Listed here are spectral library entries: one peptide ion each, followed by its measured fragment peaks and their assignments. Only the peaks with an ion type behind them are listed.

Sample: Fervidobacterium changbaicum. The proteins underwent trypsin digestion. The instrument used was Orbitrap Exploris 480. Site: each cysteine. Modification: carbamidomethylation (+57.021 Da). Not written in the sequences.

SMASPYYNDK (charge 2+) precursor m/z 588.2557
129.1022 = 23 [y1-H2O+]; 130.0866 = 3 [y1-NH3+]; 131.0813 = 4 [internal AS-CO]; 136.0755 = 19 [imm. Y]
141.0652 = 7 [internal AS-H2O]; 147.1125 = 11 [y1+]; 159.0767 = 12 [internal AS]; 185.0921 = 4 [internal SP]
191.0846 = 100 [a2+]; 219.0796 = 80 [b2+]; 233.1275 = 10 [internal PY-CO]; 261.1230 = 14 [internal PY]
262.1404 = 7 [y2+]; 272.1053 = 5 [b3-H2O+]; 290.1166 = 28 [b3+]; 359.1528 = 6 [y3-NH3+]
376.1837 = 20 [y3+]; 400.1843 = 22 [y6++]; 424.1867 = 7 [internal PYY]; 522.2223 = 6 [y4-NH3+]
538.2271 = 7 [internal PYYN]; 539.2444 = 31 [y4+]; 653.2560 = 13 [internal PYYND]; 702.3090 = 16 [y5+]
781.3523 = 4 [y6-H2O+]; 782.3416 = 10 [y6-NH3+]; 799.3608 = 60 [y6+]; 868.3760 = 4 [y7-H2O+]
886.3939 = 29 [y7+]; 939.4178 = 4 [y8-H2O+]; 957.4300 = 39 [y8+]
Probability correct: 99%

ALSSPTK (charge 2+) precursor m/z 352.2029
129.1023 = 12 [y1-H2O+]; 130.0863 = 4 [y1-NH3+]; 147.1130 = 8 [y1+]; 157.1337 = 100 [a2+]
173.1300 = 2 [internal LS-CO]; 175.0712 = 1 [internal SS]; 185.1287 = 13 [b2+]; 199.1077 = 1 [internal PT]
201.1241 = 1 [internal LS]; 244.1659 = 64 [a3+]; 327.2036 = 3 [y3-H2O+]; 345.2141 = 6 [y3+]
432.2468 = 3 [y4+]; 501.2672 = 4 [y5-H2O+]; 519.2780 = 60 [y5+]; 614.3485 = 1 [y6-H2O+]
632.3633 = 4 [y6+]
Probability correct: 95%